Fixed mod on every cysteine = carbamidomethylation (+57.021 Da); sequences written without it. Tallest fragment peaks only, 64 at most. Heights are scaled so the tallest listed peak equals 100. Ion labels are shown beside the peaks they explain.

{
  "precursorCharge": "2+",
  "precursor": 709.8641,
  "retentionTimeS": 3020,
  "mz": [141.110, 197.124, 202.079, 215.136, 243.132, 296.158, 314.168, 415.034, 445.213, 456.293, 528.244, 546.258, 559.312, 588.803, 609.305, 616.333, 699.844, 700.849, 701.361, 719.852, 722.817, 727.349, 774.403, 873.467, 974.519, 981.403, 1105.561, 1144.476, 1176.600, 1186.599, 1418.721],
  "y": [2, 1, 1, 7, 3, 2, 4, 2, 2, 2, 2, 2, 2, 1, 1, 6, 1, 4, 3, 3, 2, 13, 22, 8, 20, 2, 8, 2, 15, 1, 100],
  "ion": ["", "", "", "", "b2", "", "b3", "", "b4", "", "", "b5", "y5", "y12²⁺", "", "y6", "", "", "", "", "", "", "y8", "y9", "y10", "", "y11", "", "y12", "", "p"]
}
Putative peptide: EIAMTVGTGPDSIK [firm, 99%]
Modifications: none
Formula: C60H103N15O22S
Calculated mass: 1417.7123 Da
Explained intensity: 79%
Backbone bonds with an ion: 7 of 13
Protein match: Small ribosomal subunit protein eS1 (rps3ae, A0A1N5VJT7)
Neutral mass: 1417.714 Da

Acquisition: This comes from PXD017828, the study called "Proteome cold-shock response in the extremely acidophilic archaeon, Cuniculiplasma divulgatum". Species: Cuniculiplasma divulgatum. Sample details: strain: S5 (JCM 30642T); material: cells; medium: modified DSMZ medium 88. Proteins were digested with trypsin.